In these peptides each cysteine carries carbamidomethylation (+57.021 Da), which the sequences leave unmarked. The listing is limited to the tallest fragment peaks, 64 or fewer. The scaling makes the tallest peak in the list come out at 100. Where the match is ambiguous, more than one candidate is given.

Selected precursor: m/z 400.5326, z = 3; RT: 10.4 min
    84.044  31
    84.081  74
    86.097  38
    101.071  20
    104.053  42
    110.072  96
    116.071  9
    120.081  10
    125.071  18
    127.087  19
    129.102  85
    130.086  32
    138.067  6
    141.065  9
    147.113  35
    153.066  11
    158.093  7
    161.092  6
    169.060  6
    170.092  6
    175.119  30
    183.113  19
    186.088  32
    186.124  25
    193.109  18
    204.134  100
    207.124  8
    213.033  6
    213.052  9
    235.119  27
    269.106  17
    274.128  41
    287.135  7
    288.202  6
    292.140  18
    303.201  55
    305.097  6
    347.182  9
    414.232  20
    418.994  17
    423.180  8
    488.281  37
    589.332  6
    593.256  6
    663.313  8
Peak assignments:
* 147.113 = y1+ +K
* 204.134 = y2+ +G
* 303.201 = y3+ +V
* 488.281 = y5+ +GQ
* 589.332 = y6+ +T
* 292.140 = b3+ +GPH
* 423.180 = b4+ +M
* 129.102 = y1-H2O+
* 130.086 = y1-NH3+
* 186.124 = y2-H2O+
* 414.232 = y4-NH3+
* 274.128 = b3-H2O+
* 127.087 = a2+
* 158.093 = internal-GQ-CO
* 186.088 = internal-GQ
* 207.124 = internal-PH-CO
* 235.119 = internal-PH
* 269.106 = internal-HM
* 287.135 = internal-TGQ
* 84.044 = imm. Q-NH3
* 84.081 = imm. K-NH3
* 101.071 = imm. Q
* 104.053 = imm. M
* 110.072 = imm. H
Assignment: GPHMTSTGQVGK
Probability correct: 99%
Precursor mass error: -0.4 ppm; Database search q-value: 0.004; Source protein: Threonine--tRNA ligase (thrS, A0A1I7NWN7); Location: 185-196

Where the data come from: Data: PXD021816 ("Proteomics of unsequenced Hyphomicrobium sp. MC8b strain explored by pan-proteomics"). The sample was sourced from Hyphomicrobium sp. MC8b. The sample: strain: MC8b; material: cells; medium: mineral minimal medium; time: exponential phase; genome: PRJEB40967. The proteins had been digested by trypsin. Instrument: Q Exactive HF.